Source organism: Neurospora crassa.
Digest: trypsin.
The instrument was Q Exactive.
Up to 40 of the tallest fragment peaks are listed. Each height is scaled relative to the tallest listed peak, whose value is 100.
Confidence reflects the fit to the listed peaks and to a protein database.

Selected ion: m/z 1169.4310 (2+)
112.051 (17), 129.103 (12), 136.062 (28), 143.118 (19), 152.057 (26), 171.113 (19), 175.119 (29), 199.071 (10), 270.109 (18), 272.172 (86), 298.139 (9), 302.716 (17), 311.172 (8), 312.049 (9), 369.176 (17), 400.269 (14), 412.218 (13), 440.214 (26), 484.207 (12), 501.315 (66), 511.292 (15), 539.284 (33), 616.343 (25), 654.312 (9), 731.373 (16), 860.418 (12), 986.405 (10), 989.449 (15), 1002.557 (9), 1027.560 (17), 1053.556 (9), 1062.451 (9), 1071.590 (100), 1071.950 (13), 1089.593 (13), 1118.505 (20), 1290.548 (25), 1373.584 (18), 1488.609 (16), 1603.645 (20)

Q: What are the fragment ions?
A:
mz,ion
175.12,y1 +R
272.17,y2 +P
400.27,y3 +K
501.32,y4 +T
616.34,y5 +D
731.37,y6 +D
860.42,y7 +E
989.45,y8 +E
1118.51,y9 +E
1290.55,y11 +GD
171.11,b2 +GL
1373.58,y12-H3PO4
1488.61,y13-H3PO4
1603.65,y14-H3PO4
311.17,b4-H3PO4
440.21,b5-H3PO4
539.28,b6-H3PO4
654.31,b7-H3PO4
143.12,a2

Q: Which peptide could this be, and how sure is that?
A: GLAS[Phospho]EVDDT[Phospho]GDEEEDDTKPR (almost certain)

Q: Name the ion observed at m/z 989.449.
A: The ion y8 accounts for m/z 989.449: the last 8 residues (EEDDTKPR), charge 1+.